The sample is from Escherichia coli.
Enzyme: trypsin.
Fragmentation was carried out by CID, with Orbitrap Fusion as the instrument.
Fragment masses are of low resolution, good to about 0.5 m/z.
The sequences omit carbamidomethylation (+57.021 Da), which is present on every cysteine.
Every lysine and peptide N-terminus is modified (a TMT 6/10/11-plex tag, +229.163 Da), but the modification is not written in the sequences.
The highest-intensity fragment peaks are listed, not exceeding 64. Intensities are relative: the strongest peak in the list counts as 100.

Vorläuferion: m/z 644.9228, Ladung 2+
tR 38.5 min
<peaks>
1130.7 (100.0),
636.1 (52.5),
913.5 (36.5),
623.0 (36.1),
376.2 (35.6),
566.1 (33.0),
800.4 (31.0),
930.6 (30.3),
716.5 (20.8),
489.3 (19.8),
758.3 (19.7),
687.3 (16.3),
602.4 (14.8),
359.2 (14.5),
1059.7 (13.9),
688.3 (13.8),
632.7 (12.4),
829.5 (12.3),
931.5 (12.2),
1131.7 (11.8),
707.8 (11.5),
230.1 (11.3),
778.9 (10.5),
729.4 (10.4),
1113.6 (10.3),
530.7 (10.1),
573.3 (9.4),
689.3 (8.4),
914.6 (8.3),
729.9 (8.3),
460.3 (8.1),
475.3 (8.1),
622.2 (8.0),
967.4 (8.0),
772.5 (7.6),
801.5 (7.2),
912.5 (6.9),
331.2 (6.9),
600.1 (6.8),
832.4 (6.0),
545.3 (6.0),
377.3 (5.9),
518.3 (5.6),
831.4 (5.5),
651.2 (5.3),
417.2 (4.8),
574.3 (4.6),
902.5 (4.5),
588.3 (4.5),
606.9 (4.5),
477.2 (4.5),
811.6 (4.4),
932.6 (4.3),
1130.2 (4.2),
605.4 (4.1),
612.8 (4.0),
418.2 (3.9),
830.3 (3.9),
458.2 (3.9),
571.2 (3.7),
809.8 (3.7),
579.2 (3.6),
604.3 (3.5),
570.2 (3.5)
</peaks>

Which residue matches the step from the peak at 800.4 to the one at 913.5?
Difference 113.1, in line with leucine or isoleucine (L/I) (residue mass 113.1).

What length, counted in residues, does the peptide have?
Its length is 7 residues.

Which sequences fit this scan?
{"ETLNLLK": "99%"}

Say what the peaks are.
| m/z | ion |
|---|---|
| 636.1 | precursor-H2O 2+ |
| 913.5 | b6 |
| 376.2 | y1 |
| 800.4 | b5 |
| 930.6 | y6 |
| 716.5 | y4 |
| 489.3 | y2 |
| 687.3 | b4 |
| 602.4 | y3 |
| 359.2 | b1 |
| 829.5 | y5 |
| 931.5 | y6 iso1 |
| 573.3 | b3 |
| 914.6 | b6 iso1 |
| 460.3 | b2 |
| 772.5 | a5 |
| 801.5 | b5 iso1 |
| 912.5 | y6-H2O |
| 331.2 | a1 |
| 545.3 | a3 |
| 377.3 | y1 iso1 |
| 574.3 | b3 iso1 |
| 811.6 | y5-H2O |
| 830.3 | y5 iso1 |